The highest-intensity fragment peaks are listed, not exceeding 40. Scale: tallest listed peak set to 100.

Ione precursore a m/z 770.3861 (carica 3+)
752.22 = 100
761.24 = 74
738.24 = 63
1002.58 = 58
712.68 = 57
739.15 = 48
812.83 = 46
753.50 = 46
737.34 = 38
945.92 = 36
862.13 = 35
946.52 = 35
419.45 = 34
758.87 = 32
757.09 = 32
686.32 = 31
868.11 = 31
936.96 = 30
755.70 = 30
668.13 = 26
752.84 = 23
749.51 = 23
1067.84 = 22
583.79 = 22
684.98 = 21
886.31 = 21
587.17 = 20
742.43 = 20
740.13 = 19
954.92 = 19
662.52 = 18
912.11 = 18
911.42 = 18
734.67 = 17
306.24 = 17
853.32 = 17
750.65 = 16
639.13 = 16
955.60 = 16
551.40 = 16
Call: ESLASVVAEQQQYTQDIIMR
Probability correct: 90%
Mods: none; Monoisotopic mass: 2308.1369 Da; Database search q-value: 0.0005; From protein: Uncharacterized protein (Tb10.61.3130, Q388M0); Residues: 30-49; Taxon: Trypanosoma brucei; Stretches of unproven order: E1-A4, A8-E9, Q10-I17
Peak annotations:
| m/z | ion |
|---|---|
| 306.24 | y2 |
| 419.45 | y3 |
| 587.17 | b6 |
| 686.32 | b7 |
| 712.68 | y11++ |
| 758.87 | b14-H2O++ |
| 812.83 | y13++ |
| 862.13 | y14++ |
| 886.31 | b9 |
| 911.42 | y15++ |
| 936.96 | b17-H2O++ |
| 945.92 | b17++ |
| 954.92 | y16++ |
| 1002.58 | b18++ |
| 1067.84 | b19++ |

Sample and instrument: Sample source (organism): Trypanosoma brucei. Sample details: material: bloodstream-form cells, affinity-purified protein complexes; extract: tandem affinity purification eluate. Enzymatic digestion was performed using trypsin. Fragment spectra were generated by CID and measured on LTQ Orbitrap. Fragment tolerance: 0.5 m/z.